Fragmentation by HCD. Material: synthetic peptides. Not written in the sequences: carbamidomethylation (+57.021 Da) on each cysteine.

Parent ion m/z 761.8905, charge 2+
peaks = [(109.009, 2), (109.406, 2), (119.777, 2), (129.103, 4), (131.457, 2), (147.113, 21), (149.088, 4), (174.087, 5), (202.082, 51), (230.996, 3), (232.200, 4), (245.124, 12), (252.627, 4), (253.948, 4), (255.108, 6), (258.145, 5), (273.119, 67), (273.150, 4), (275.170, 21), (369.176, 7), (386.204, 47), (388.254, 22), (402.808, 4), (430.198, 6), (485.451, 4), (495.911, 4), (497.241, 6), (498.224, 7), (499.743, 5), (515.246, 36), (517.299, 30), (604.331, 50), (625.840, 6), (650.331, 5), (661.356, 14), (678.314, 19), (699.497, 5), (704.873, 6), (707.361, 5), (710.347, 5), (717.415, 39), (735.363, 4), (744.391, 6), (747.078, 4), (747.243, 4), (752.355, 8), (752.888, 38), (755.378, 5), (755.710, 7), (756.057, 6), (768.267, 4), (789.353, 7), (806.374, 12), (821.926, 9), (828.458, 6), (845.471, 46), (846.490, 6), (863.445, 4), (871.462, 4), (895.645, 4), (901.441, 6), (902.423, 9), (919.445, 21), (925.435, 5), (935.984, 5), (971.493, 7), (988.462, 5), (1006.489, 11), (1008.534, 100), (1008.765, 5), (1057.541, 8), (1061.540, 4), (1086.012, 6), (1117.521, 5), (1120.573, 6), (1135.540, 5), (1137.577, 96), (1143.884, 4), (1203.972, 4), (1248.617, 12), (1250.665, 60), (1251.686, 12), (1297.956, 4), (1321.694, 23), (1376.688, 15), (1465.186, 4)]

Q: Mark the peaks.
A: y1 +K at 147.113; y2 +Q at 275.170; y3 +I at 388.254; y4 +E at 517.299; y5 +S at 604.331; y6 +L at 717.415; y7 +Q at 845.471; y8 +Y at 1008.534; y9 +E at 1137.577; y10 +L at 1250.665; y10(2+) at 625.840; y11 +A at 1321.694; y11(2+) at 661.356; y12(2+) +S at 704.873; b2 +NS at 202.082; b3 +A at 273.119; b4 +L at 386.204; b5 +E at 515.246; b6 +Y at 678.314; b7 +Q at 806.374; b8 +L at 919.445; b9 +S at 1006.489; b10 +E at 1135.540; b11 +I at 1248.617; b12 +Q at 1376.688; y1-H2O at 129.103; y2-NH3 at 258.145; y7-NH3 at 828.458; y9-NH3 at 1120.573; b3-H2O at 255.108; b4-NH3 at 369.176; b5-H2O at 497.241; b5-NH3 at 498.224; b7-NH3 at 789.353; b8-H2O at 901.441; b8-NH3 at 902.423; b9-H2O at 988.462; b10-H2O at 1117.521; a2 at 174.087; a3 at 245.124; parent-H2O(2+) at 752.888

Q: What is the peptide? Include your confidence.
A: NSALEYQLSEIQK (very high, 99%)

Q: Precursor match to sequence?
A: m/z (calc) = 761.8910; error = -0.7 ppm.

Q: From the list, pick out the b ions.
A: b2, b3, b4, b5, b6, b7, b8, b9, b10, b11 and b12.

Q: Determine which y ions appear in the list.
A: y1, y2, y3, y4, y5, y6, y7, y8, y9, y10, y11 and y12.